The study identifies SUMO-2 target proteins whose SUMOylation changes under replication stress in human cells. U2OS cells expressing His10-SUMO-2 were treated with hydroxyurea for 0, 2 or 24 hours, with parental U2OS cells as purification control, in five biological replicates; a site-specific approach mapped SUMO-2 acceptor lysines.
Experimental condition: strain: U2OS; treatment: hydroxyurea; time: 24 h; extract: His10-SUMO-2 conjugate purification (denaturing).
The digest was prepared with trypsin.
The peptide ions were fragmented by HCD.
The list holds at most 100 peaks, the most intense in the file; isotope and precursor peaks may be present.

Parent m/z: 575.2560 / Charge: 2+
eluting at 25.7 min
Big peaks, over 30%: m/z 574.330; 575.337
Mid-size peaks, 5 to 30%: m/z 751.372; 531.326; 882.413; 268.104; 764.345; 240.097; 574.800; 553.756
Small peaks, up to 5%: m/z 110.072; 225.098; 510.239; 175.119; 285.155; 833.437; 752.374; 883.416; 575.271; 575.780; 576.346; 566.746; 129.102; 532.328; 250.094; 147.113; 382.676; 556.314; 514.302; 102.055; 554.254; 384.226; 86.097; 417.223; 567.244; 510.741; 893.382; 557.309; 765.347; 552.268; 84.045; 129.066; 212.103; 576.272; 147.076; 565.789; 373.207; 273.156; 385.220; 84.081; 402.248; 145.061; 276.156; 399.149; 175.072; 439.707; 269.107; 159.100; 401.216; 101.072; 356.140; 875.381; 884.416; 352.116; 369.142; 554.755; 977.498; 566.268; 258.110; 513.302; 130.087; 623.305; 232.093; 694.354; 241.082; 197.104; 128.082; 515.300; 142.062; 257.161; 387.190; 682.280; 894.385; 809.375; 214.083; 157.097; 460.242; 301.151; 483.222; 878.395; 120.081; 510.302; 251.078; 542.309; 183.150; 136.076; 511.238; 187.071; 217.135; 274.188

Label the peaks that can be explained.
175.119 = y(1) +R; 274.188 = y(2) +V; 402.248 = y(3) +Q; 694.354 = y(5) +YE; 751.372 = y(6) +G; 882.413 = y(7) +M; 510.239 = y(8)++ +H; 268.104 = b(2) +[Carbamyl]-SH; 399.149 = b(3) +M; 257.161 = y(2)-NH3; 385.220 = y(3)-NH3; 250.094 = b(2)-H2O; 566.746 = prec-NH3++; 84.045 = E-H2O immonium; 101.072 = Q immonium; 102.055 = E immonium; 110.072 = H immonium; 136.076 = Y immonium; 269.107 = b(2) isotope; 510.741 = y(8)++ isotope; 511.238 = y(8)++ 2nd isotope; 567.244 = prec-NH3++ isotope; 752.374 = y(6) isotope; 883.416 = y(7) isotope; 884.416 = y(7) 2nd isotope

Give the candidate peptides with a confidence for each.
[Carbamyl]-SHMGYEQVR, 90%